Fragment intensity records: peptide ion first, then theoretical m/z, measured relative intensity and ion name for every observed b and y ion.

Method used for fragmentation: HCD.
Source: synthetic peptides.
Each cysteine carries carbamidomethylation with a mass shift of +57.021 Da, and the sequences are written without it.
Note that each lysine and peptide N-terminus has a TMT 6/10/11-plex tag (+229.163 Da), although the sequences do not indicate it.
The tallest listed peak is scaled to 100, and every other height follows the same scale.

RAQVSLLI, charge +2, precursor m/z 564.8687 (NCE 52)
132.102 ... 36.9 = y1
245.186 ... 17.4 = y2
342.721 ... 28.3 = b4++
386.237 ... 41.3 = b5++
386.271 ... 34.8 = b1
442.779 ... 6.5 = b6++
457.308 ... 100.0 = b2
499.321 ... 8.7 = b7++
585.367 ... 52.1 = b3
684.435 ... 30.4 = b4
743.466 ... 76.1 = y7
771.467 ... 39.1 = b5
884.552 ... 4.3 = b6

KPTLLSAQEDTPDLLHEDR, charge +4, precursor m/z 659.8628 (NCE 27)
175.119 ... 15.1 = y1
278.627 ... 20.2 = y4++
290.146 ... 12.1 = y2
294.218 ... 8.1 = b1++
335.169 ... 7.1 = y5++
391.711 ... 12.1 = y6++
419.188 ... 13.1 = y3
449.810 ... 15.1 = b4++
497.751 ... 100.0 = y8++
506.352 ... 27.3 = b5++
548.275 ... 31.3 = y9++
549.868 ... 30.3 = b6++
556.247 ... 41.4 = y4
585.387 ... 43.4 = b7++
587.428 ... 5.1 = b1
605.789 ... 8.1 = y10++
669.331 ... 25.2 = y5
713.937 ... 24.2 = b9++
740.088 ... 6.1 = b16+++
771.451 ... 99.0 = b10++
782.416 ... 13.1 = y6
783.102 ... 8.1 = b17+++
821.444 ... 13.1 = b18+++
821.974 ... 62.6 = b11++
897.442 ... 10.1 = y7
928.014 ... 23.2 = b13++
984.556 ... 9.1 = b14++
994.495 ... 49.5 = y8
1041.098 ... 6.1 = b15++

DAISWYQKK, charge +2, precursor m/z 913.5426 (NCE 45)
345.197 ... 100.0 = b1
376.276 ... 30.0 = y1
416.234 ... 80.0 = b2
512.831 ... 1.0 = y4++
529.318 ... 37.0 = b3
616.350 ... 41.0 = b4
649.387 ... 2.0 = y6++
733.534 ... 13.0 = y2
802.430 ... 9.0 = b5
861.592 ... 7.0 = y3
965.493 ... 4.0 = b6
1024.656 ... 7.0 = y4
1093.552 ... 3.0 = b7
1210.735 ... 2.0 = y5
1297.767 ... 3.0 = y6

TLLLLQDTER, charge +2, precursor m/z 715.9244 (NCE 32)
175.119 ... 54.0 = y1
304.162 ... 6.0 = y2
331.218 ... 38.0 = b1
405.209 ... 100.0 = y3
444.302 ... 37.0 = b2
520.236 ... 8.0 = y4
557.386 ... 53.0 = b3
648.295 ... 10.0 = y5
670.470 ... 65.0 = b4
761.379 ... 27.0 = y6
783.554 ... 41.0 = b5
874.463 ... 31.0 = y7
911.613 ... 18.0 = b6
987.547 ... 34.0 = y8
1026.640 ... 64.0 = b7
1100.631 ... 39.0 = y9
1127.687 ... 6.0 = b8
1256.730 ... 17.0 = b9